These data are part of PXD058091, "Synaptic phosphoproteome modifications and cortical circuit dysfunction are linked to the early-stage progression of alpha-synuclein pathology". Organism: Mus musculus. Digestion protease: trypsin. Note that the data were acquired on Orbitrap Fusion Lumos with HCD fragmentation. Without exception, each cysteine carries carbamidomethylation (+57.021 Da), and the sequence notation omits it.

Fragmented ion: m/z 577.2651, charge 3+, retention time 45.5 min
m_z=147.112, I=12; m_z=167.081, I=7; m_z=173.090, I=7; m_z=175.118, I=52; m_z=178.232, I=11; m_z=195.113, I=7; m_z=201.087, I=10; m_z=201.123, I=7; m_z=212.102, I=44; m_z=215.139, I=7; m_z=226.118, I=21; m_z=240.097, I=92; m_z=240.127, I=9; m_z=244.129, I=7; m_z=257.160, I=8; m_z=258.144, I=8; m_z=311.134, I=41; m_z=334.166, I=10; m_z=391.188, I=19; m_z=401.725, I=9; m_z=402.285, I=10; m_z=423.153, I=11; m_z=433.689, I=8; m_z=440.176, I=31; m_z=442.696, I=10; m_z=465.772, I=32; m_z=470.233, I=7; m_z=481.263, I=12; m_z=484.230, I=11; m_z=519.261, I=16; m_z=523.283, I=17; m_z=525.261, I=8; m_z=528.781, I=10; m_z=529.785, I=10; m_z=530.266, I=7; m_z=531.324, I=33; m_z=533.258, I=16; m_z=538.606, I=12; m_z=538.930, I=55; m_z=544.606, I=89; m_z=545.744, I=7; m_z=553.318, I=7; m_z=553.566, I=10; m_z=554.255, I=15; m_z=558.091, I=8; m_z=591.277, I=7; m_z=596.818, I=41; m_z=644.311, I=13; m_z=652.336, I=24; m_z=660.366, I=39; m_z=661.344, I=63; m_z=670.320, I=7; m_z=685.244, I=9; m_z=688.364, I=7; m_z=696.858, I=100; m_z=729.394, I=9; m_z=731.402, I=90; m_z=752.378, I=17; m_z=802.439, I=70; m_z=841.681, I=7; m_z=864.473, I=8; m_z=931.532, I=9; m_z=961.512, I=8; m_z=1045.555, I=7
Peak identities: 175.12 y1; 402.29 y3; 531.32 y4; 660.37 y5; 731.40 y6; 802.44 y7; 401.73 y7++; 465.77 y8++; 1045.56 y9; 523.28 y9++; 596.82 y10++; 661.34 y11++; 696.86 y12++; 257.16 y4-H2O++; 652.34 y11-H2O++; 752.38 y13-NH3++; 240.10 b2-H3PO4; 311.13 b3-H3PO4; 440.18 b4-H3PO4; 544.61 p-H3PO4+++; 173.09 int(AE-CO); 201.09 int(AE); 244.13 int(DK)
Putative peptide: [Acetyl]-S[Phospho]QAEFDKAAEEVKR (0.99)
Molecular formula: C70H113N20O29P
Intensity explained: 65%
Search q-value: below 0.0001
Source protein: Acyl-CoA-binding protein (Dbi, P31786)
Residues: 2-15